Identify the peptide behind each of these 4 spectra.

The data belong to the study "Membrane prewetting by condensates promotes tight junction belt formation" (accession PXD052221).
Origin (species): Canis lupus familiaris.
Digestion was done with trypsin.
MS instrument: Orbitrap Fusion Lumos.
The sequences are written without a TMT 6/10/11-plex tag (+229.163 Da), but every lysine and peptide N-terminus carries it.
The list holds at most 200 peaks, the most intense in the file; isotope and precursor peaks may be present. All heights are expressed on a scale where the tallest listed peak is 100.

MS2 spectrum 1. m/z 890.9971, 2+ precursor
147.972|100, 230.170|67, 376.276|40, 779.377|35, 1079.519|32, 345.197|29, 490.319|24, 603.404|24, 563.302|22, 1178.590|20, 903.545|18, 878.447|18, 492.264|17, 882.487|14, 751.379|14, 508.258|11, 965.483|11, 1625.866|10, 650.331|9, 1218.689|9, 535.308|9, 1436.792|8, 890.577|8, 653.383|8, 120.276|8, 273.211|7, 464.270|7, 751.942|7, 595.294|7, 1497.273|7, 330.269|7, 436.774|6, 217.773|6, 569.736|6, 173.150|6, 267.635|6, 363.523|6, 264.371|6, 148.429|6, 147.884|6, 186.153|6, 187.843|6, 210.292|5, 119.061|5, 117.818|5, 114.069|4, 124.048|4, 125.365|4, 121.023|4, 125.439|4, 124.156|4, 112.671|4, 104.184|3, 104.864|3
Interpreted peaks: [(376.276, "y1 +K"), (490.319, "y2 +N"), (603.404, "y3 +L"), (903.545, "y6 +SNV"), (1218.689, "y9 +SEV"), (1436.792, "y11 +FA"), (345.197, "b1 +D"), (492.264, "b2 +F"), (563.302, "b3 +A"), (650.331, "b4 +S"), (779.377, "b5 +E"), (878.447, "b6 +V"), (965.483, "b7 +S"), (1079.519, "b8 +N"), (1178.590, "b9 +V"), (464.270, "a2"), (535.308, "a3"), (751.379, "a5"), (882.487, "parent-NH3^2"), (230.170, "tag ion")]
Top hit: DFASEVSNVLNK
Estimated confidence: 99%
Elemental formula: C73[13C]8H131N17[15N]2O25
Calculated monoisotopic mass: 1779.9773 Da
Error: +1.3 ppm
Bond coverage: 11 of 11
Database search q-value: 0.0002
Observed mass: 1779.980 Da
Order taken from the database: none

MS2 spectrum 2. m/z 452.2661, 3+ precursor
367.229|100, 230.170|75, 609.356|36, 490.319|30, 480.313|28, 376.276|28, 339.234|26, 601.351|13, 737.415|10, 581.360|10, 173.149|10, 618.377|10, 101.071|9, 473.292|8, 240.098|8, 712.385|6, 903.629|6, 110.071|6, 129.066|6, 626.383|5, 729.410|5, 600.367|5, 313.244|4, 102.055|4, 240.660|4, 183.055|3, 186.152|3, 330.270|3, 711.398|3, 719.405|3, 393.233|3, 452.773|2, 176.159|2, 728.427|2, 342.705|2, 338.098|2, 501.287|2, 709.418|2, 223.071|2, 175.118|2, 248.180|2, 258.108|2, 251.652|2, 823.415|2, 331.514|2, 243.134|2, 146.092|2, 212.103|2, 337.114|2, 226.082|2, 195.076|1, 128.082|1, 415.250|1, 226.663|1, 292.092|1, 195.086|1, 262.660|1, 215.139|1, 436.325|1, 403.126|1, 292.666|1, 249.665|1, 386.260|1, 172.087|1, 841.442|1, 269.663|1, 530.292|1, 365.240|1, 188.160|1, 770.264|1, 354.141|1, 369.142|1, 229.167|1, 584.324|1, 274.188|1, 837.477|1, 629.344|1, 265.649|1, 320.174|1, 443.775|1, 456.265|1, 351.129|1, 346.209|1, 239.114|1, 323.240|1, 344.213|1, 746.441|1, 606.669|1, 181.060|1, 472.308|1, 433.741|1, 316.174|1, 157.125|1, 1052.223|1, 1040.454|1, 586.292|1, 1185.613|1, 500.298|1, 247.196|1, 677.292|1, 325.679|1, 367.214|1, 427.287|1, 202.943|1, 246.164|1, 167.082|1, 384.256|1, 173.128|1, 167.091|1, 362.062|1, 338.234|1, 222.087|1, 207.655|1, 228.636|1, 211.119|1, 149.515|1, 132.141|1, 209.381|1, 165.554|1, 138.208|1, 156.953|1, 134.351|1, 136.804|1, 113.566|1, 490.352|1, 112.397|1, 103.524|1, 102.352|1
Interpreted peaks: [(376.276, "y1 +K"), (490.319, "y2 +N"), (618.377, "y3 +Q"), (746.441, "y4 +Q"), (367.229, "b1 +H"), (480.313, "b2 +L"), (240.660, "b2^2"), (609.356, "b3 +E"), (737.415, "b4 +Q"), (472.308, "y2-H2O"), (473.292, "y2-NH3"), (600.367, "y3-H2O"), (601.351, "y3-NH3"), (728.427, "y4-H2O"), (729.410, "y4-NH3"), (719.405, "b4-H2O"), (339.234, "a1"), (581.360, "a3"), (709.418, "a4"), (215.139, "int. LE-CO"), (240.098, "int. EQ-H2O"), (243.134, "int. LE"), (258.108, "int. EQ"), (101.071, "imm. Q"), (102.055, "imm. E"), (110.071, "imm. H"), (230.170, "tag ion")]
Top hit: HLEQQNK
Estimated confidence: 99%
Elemental formula: C53[13C]8H101N15[15N]2O17
Calculated monoisotopic mass: 1353.7770 Da
Error: -0.4 ppm
Bond coverage: 6 of 6
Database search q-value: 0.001
Observed mass: 1353.776 Da
Order taken from the database: none

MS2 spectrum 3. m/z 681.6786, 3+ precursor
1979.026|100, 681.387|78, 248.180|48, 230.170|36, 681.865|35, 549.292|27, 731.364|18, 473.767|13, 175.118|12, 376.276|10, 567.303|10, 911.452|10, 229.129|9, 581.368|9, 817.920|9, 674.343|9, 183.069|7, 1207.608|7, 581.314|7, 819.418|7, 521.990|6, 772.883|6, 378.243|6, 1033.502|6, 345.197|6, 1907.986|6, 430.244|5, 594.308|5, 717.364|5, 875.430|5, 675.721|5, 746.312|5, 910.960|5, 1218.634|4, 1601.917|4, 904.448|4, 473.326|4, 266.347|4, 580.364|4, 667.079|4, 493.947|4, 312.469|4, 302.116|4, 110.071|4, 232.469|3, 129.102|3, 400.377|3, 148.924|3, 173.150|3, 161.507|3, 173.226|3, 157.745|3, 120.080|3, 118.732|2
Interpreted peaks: [(175.118, "y1 +R"), (345.197, "b1 +D"), (473.767, "b4^2 +EKD"), (581.314, "b6^2 +SQ"), (1218.634, "b7 +G"), (674.343, "b8^2 +E"), (731.364, "b9^2 +N"), (1033.502, "y9-CH4SO"), (120.080, "imm. F"), (230.170, "tag ion")]
Top hit: DEKDSQGENM(ox)FLR
Estimated confidence: 90%
Elemental formula: C80[13C]8H141N21[15N]2O30S
Calculated monoisotopic mass: 2042.0144 Da
Error: -0.2 ppm
Bond coverage: 7 of 12
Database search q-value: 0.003
Observed mass: 2042.014 Da
Order taken from the database: E2-D4, S5-Q6, M10-L12

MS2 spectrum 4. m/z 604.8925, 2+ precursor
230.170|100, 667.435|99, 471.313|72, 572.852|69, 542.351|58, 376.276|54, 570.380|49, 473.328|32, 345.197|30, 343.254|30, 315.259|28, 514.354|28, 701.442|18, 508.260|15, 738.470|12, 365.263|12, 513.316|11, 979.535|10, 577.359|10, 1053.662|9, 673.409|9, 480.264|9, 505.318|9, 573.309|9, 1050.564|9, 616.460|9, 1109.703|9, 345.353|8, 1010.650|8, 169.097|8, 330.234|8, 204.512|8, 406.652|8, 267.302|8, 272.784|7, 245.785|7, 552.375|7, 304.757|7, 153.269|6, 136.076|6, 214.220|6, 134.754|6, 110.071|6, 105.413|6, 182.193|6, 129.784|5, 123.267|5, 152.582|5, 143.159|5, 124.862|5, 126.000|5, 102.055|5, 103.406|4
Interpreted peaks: [(376.276, "y1 +K"), (473.328, "y2 +P"), (570.380, "y3 +P"), (667.435, "y4 +P"), (738.470, "y5 +A"), (343.254, "b1 +I"), (471.313, "b2 +Q"), (542.351, "b3 +A"), (552.375, "y3-H2O"), (315.259, "a1"), (514.354, "a3"), (169.097, "int. AP"), (230.170, "tag ion")]
Top hit: IQAPPPK
Estimated confidence: 99%
Elemental formula: C51[13C]8H99N11[15N]2O13
Calculated monoisotopic mass: 1207.7694 Da
Error: +0.8 ppm
Bond coverage: 6 of 6
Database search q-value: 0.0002
Observed mass: 1207.770 Da
Order taken from the database: none